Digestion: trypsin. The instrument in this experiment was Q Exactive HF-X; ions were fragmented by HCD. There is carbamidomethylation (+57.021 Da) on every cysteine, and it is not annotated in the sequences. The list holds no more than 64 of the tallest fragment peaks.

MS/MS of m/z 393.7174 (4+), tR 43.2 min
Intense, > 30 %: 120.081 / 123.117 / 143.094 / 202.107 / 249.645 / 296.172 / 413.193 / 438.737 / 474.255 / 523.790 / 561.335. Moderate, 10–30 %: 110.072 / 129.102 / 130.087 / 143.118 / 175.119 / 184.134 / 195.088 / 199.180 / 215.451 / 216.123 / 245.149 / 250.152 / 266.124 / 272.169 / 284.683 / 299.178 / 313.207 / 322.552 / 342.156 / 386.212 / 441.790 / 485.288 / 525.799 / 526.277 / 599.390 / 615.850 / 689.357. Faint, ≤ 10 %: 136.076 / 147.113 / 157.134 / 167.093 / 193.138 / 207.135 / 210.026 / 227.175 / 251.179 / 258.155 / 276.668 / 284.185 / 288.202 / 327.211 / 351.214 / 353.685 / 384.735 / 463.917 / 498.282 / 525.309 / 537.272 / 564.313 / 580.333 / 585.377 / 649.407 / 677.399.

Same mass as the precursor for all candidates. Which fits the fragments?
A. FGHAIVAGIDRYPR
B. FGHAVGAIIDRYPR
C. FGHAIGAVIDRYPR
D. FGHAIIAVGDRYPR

FGHAIVAGIDRYPR, choice A. Ion matches (b and y): 12 for A, 8 for B, 10 for C and 10 for D.

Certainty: very high, 99%
Assignments:
- H immonium, 110.072
- F immonium, 120.081
- Y immonium, 136.076
- y1, 175.119
- GHA internal, 266.124
- y2, 272.169
- y4^2, 296.172
- b3, 342.156
- y5^2, 353.685
- b4, 413.193
- y7^2, 438.737
- y8^2, 474.255
- a5, 498.282
- y9^2, 523.790
- b5, 526.277
- y10^2, 580.333
- y11^2, 615.850